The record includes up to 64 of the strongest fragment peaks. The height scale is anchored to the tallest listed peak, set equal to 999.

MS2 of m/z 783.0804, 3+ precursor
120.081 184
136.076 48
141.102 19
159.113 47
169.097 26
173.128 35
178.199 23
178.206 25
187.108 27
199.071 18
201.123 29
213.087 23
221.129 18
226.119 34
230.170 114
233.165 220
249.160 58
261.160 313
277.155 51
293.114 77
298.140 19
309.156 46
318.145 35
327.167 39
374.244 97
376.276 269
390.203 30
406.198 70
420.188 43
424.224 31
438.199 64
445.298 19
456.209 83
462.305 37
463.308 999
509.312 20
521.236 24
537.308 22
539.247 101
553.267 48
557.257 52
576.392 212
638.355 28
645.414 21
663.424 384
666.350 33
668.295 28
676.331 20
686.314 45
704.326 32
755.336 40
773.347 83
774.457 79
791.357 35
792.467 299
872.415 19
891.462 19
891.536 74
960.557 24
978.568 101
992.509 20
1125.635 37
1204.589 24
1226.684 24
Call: LFLYEPAGTETFSVESISK(tmt)
P(correct): 99%
Next best: none close
Error: -0.2 ppm; Bonds covered: 15 of 18; Precursor neutral mass: 2346.219 Da
Fragment annotation:
120.081 184 "immonium F"
136.076 48 "immonium Y"
141.102 19 "internal PA-CO"
159.113 47 "internal SV-CO"
169.097 26 "internal PA"
173.128 35 "internal SI-CO"
178.199 23 "?"
178.206 25 "?"
187.108 27 "internal SV"
199.071 18 "?"
201.123 29 "internal SI"
213.087 23 "?"
221.129 18 "?"
226.119 34 "internal PAG"
230.170 114 "intact tag"
233.165 220 "a_2"
249.160 58 "internal LY-CO"
261.160 313 "b_2"
277.155 51 "internal LY"
293.114 77 "internal YE"
298.140 19 "internal EPA"
309.156 46 "?"
318.145 35 "?"
327.167 39 "internal PAGT"
374.244 97 "b_3"
376.276 269 "y_1"
390.203 30 "?"
406.198 70 "internal LYE"
420.188 43 "?"
424.224 31 "internal FLY"
438.199 64 "?"
445.298 19 "y_2-H2O"
456.209 83 "internal PAGTE"
462.305 37 "?"
463.308 999 "y_2"
509.312 20 "a_4"
521.236 24 "?"
537.308 22 "b_4"
539.247 101 "?"
553.267 48 "internal FLYE"
557.257 52 "internal PAGTET"
576.392 212 "y_3"
638.355 28 "a_5"
645.414 21 "y_4-H2O"
663.424 384 "y_4"
666.350 33 "b_5"
668.295 28 "?"
676.331 20 "?"
686.314 45 "?"
704.326 32 "?"
755.336 40 "?"
773.347 83 "?"
774.457 79 "y_5-H2O"
791.357 35 "?"
792.467 299 "y_5"
872.415 19 "?"
891.462 19 "b_8"
891.536 74 "y_6"
960.557 24 "y_7-H2O"
978.568 101 "y_7"
992.509 20 "b_9"
1125.635 37 "y_8"
1204.589 24 "b_11-H2O"
1226.684 24 "y_9"

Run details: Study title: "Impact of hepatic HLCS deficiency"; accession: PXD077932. The sample originates from Mus musculus. Sample details: run type: fraction series; material: liver; genotype: Hlcs floxed; time: 24 h fasted; tmt mix: eGFP-injected control and iCre-injected Hlcs liver knockout; fraction: 3. Digestion: trypsin. The instrument in this experiment was Orbitrap Fusion Lumos; ions were fragmented by HCD.